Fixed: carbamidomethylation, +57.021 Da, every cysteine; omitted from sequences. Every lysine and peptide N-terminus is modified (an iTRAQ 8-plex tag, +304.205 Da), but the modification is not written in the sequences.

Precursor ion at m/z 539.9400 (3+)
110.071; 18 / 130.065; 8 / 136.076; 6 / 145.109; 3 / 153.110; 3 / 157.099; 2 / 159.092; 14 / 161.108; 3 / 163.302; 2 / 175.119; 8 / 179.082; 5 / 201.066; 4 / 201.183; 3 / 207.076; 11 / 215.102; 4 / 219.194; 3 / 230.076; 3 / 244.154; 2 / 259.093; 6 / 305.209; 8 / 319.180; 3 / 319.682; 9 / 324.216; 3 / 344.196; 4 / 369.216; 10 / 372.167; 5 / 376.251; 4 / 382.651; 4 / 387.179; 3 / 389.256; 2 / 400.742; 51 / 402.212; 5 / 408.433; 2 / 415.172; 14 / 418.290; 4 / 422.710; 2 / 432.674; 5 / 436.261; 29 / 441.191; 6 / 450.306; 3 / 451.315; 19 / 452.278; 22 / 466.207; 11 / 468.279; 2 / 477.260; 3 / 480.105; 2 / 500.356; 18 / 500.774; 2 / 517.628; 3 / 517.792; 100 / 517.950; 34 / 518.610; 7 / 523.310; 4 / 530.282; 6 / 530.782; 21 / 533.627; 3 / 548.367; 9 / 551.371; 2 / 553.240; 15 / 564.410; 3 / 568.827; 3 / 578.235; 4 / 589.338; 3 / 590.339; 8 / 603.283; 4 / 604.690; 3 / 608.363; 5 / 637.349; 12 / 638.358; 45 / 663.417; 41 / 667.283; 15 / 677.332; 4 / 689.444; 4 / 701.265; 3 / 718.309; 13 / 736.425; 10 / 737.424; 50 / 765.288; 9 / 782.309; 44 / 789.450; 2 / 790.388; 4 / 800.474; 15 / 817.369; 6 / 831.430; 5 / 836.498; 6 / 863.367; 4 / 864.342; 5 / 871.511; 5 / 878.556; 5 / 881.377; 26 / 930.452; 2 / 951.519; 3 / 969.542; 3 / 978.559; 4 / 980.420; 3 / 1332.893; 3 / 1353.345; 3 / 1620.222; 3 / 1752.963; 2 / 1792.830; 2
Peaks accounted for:
175.119: y1 +R
466.207: y4 +GSM(ox)
553.240: y5 +S
667.283: y6 +N
782.309: y7 +D
881.377: y8 +V
441.191: y8++
452.278: b1 +F
638.358: b2 +W
737.424: b3 +V
836.498: b4 +V
951.519: b5 +D
402.212: y4-CH4SO
603.283: y6-CH4SO
718.309: y7-CH4SO
765.288: y7-NH3
382.651: y7-H2O++
863.367: y8-H2O
864.342: y8-NH3
432.674: y8-NH3++
159.092: imm(W)
Best candidate: FWVVDNSGSM(ox)R (0.99)
Mods: oxidation on M10
Chemical formula: C64[13C]7H108N19[15N]O21S
Theoretical neutral mass: 1616.7924 Da
Error: +3.6 ppm
Explained intensity: 32%
Organism: Phaeodactylum tricornutum
Observed mass: 1616.798 Da
Order not shown by the fragments: G8-M10

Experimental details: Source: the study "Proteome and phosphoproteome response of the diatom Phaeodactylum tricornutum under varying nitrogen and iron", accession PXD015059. The sample was obtained from Phaeodactylum tricornutum. Sample details: material: cells. Cleavage enzyme: trypsin. Source instrument: LTQ Orbitrap Velos.